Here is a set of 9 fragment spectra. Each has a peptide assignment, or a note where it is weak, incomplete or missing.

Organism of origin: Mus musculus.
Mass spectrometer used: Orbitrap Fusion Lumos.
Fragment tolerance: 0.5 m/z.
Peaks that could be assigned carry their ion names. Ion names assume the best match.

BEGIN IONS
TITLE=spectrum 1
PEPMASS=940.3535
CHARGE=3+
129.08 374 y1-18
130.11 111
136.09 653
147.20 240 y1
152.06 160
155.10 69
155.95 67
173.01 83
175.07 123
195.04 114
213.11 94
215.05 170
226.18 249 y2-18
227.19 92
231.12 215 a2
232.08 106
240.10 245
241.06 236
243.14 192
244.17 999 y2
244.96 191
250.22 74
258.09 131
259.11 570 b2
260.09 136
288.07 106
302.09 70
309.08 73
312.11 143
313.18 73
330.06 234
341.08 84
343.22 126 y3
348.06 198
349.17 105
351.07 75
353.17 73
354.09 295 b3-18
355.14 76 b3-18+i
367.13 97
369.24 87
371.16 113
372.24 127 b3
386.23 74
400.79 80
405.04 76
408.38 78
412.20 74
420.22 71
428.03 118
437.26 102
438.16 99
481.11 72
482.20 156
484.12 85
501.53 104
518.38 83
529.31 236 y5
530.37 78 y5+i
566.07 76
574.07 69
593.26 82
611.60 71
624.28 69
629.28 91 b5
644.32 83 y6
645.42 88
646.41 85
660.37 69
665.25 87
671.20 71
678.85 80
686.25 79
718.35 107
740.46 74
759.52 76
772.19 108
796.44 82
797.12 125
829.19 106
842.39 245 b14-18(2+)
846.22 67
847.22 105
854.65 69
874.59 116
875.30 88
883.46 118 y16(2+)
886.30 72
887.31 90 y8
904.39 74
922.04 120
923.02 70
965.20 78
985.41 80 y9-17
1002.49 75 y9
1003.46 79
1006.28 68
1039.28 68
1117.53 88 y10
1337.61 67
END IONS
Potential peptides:
1. EELEQQT(+79.97)DGDCDEEDDDKDGEVPK as its M+1 isotope: confident, 99%
Elemental formula: C107H165N28O57PS | Protein: Translocation protein SEC62 (Sec62, Q8BU14) | Measured neutral mass: 2818.039 Da (M+1 peak)

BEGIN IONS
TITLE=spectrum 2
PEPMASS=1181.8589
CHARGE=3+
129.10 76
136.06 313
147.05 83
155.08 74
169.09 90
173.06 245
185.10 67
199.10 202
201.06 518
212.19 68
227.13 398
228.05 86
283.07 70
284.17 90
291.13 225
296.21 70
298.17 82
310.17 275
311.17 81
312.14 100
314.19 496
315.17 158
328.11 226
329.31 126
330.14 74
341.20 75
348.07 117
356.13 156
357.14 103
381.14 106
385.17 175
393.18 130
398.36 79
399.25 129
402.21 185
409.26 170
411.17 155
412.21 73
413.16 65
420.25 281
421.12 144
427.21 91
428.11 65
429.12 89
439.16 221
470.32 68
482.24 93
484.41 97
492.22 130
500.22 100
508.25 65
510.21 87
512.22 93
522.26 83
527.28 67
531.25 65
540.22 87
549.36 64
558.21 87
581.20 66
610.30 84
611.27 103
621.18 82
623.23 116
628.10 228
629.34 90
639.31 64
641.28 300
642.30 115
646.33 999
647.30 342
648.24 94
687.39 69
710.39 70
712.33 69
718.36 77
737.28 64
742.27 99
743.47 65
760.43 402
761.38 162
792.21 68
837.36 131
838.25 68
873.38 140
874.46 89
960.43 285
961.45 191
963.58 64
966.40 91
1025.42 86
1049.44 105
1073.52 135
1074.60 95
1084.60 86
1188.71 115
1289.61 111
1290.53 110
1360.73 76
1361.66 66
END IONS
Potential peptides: unassigned
Measured neutral mass: 3542.555 Da

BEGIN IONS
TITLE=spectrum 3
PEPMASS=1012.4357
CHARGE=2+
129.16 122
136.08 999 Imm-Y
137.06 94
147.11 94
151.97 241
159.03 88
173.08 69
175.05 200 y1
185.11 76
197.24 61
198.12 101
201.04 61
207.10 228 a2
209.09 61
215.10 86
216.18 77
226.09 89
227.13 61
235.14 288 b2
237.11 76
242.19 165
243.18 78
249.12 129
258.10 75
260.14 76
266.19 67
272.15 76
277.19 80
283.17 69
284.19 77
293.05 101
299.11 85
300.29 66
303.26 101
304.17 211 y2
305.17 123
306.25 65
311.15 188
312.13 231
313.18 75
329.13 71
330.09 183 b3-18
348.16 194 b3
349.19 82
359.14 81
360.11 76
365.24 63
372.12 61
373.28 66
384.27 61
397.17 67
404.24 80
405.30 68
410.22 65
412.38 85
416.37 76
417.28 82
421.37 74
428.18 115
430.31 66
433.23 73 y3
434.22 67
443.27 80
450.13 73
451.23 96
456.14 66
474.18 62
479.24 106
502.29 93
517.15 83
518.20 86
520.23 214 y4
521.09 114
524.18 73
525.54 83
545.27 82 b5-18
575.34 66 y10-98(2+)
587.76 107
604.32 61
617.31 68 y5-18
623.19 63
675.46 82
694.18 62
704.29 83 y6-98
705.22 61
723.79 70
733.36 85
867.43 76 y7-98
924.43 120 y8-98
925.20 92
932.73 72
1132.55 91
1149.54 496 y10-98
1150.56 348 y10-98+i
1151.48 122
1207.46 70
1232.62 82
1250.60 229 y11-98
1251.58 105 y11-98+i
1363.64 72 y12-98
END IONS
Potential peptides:
1. AYLQSITPQGYS(+79.97)DSEER: fairly confident, 85%
2. AYLQSITPQGYSDS(+79.97)EER: doubtful, 15%
The doubt is over which residue is modified.
Elemental formula: C83H127N22O35P | Protein: Zinc finger E-box-binding homeobox 2 (Zeb2, Q9R0G7) | Measured neutral mass: 2022.857 Da

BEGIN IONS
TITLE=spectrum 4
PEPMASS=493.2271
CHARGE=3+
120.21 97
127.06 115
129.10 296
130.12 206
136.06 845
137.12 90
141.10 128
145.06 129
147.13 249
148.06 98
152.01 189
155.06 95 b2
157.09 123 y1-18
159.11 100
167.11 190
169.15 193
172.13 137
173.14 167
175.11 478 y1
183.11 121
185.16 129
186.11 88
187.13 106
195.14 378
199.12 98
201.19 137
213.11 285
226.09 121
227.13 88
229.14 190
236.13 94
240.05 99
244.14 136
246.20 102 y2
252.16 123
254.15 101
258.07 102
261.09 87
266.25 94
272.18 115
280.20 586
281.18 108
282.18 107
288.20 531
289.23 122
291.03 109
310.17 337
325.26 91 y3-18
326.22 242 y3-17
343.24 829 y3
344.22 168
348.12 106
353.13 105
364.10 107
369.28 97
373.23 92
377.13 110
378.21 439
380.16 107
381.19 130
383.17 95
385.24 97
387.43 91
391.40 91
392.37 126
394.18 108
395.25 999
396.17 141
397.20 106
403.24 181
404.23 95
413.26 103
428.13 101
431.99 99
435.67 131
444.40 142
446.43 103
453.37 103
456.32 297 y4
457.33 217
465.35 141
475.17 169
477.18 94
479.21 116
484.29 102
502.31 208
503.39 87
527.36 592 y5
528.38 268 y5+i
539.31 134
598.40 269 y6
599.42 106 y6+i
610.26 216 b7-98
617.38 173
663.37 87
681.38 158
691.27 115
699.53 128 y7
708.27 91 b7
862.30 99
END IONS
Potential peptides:
1. GPGS(+79.97)EEAATAALPAR: tentative, 60%
2. GPGSEEAAT(+79.97)AALPAR: doubtful, 35%
The doubt is over which residue is modified.
Protein: AP-3 complex subunit beta-2 (Ap3b2, Q9JME5) | Measured neutral mass: 1476.659 Da

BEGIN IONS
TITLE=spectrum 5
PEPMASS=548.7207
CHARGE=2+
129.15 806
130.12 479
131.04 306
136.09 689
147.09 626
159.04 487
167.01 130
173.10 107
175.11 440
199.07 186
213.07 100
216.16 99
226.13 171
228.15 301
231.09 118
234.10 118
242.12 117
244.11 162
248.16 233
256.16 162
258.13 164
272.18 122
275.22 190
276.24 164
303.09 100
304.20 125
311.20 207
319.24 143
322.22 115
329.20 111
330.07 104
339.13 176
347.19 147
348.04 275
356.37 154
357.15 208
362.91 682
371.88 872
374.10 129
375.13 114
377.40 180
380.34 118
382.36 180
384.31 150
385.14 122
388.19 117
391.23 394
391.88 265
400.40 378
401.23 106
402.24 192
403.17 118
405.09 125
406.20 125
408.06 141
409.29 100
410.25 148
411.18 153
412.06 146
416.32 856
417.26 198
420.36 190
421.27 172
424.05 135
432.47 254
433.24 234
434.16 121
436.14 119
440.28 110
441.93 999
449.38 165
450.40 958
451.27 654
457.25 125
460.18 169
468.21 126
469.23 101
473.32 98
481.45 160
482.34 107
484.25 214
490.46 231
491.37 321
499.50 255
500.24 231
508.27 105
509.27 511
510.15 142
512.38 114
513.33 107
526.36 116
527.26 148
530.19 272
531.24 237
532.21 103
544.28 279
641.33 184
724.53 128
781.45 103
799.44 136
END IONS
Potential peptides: unknown
Measured neutral mass: 1095.427 Da

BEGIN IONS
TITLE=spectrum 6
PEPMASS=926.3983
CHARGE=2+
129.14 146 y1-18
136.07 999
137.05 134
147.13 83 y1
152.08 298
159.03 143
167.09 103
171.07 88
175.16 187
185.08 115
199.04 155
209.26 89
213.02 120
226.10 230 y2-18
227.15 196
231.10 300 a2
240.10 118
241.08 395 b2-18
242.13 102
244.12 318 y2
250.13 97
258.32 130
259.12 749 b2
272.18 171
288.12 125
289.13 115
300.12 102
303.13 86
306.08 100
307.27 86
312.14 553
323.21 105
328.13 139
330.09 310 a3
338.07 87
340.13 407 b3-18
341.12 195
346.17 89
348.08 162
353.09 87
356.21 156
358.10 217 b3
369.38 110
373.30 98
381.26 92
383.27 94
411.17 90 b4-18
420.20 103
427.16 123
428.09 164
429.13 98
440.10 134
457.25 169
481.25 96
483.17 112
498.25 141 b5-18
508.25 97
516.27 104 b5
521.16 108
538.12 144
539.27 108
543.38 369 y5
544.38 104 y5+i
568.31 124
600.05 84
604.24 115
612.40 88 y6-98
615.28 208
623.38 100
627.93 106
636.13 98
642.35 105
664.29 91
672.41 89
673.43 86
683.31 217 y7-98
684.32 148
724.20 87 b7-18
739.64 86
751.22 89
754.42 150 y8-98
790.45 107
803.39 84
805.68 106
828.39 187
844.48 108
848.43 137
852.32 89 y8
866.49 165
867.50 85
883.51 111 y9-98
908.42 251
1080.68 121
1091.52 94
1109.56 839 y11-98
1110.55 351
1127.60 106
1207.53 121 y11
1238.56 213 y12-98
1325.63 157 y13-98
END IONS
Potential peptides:
1. EEVASEPEEAAS(+79.97)PTTPK: tentative, 55%
2. EEVASEPEEAASPTT(+79.97)PK: tentative, 40%
The doubt is over which residue is modified.
Protein: Nucleolar protein 56 (Nop56, Q9D6Z1) | Measured neutral mass: 1850.782 Da

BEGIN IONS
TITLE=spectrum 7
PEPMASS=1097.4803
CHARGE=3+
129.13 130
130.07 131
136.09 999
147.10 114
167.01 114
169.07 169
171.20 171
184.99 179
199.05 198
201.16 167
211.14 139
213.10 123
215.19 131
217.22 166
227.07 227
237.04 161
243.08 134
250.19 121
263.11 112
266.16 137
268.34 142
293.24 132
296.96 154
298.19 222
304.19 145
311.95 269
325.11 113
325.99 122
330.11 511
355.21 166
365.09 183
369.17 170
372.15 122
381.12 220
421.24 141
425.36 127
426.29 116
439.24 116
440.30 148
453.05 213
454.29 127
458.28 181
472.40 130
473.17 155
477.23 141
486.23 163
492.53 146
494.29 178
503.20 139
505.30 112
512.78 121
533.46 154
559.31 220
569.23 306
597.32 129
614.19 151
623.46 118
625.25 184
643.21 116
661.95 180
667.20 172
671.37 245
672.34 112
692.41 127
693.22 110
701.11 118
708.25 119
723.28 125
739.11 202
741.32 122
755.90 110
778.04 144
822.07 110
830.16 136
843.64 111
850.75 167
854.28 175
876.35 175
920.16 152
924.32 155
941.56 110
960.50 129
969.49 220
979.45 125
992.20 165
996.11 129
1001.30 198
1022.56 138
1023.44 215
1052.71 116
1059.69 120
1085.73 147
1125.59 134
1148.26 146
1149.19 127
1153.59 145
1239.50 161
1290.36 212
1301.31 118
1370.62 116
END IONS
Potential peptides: not identified
Measured neutral mass: 3289.419 Da

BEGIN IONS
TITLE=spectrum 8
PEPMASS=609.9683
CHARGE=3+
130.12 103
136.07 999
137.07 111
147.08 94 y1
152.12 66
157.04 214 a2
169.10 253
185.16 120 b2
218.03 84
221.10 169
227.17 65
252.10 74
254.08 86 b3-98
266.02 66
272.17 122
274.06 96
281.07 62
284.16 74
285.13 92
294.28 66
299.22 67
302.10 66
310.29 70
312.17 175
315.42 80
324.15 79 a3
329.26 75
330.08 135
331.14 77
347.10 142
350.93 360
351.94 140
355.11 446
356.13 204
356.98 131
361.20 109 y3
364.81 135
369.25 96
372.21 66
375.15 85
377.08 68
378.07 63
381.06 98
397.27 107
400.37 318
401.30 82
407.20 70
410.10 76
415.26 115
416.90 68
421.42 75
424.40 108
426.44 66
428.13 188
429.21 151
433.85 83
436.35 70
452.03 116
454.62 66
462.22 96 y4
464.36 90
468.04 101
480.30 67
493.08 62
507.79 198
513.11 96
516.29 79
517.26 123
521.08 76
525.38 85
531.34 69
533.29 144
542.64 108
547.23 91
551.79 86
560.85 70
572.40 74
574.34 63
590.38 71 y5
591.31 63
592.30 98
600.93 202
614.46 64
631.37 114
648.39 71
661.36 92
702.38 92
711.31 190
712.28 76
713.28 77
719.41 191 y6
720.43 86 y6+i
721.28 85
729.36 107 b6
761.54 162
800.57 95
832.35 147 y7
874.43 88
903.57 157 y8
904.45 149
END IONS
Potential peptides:
1. ALS(+79.97)PLS(+79.97)PVAIEQTTLK: confident, 99%
Elemental formula: C75H132N18O30P2 | Protein: Zinc finger protein 521 (Znf521, Q6KAS7) | Measured neutral mass: 1826.883 Da

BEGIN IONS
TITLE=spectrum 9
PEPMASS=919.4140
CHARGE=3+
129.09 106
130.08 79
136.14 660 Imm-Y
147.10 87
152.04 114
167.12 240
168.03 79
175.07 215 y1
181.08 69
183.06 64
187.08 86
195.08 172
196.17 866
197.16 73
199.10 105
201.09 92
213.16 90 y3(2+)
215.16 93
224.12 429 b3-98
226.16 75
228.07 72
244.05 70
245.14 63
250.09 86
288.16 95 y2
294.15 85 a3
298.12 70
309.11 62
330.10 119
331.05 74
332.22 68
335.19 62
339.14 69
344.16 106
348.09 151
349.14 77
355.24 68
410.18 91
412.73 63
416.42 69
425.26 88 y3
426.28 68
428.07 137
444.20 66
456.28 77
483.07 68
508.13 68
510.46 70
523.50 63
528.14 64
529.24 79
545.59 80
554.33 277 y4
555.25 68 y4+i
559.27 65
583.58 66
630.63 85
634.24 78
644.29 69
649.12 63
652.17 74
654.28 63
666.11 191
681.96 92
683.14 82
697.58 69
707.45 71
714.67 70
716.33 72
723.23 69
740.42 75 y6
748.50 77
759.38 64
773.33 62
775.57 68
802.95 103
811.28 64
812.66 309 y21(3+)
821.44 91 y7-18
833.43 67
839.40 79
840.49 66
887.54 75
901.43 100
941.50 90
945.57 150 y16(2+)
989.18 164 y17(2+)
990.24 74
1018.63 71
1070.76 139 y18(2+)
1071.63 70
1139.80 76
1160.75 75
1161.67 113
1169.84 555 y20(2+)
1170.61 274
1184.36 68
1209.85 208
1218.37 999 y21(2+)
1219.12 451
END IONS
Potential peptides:
1. GS(+79.97)PPPTYSPSMRPTYMSVADEHLR: fairly confident, 95%
Elemental formula: C116H179N32O40PS2 | Protein: Protein tweety homolog 2 (Ttyh2, Q3TH73) | Measured neutral mass: 2755.220 Da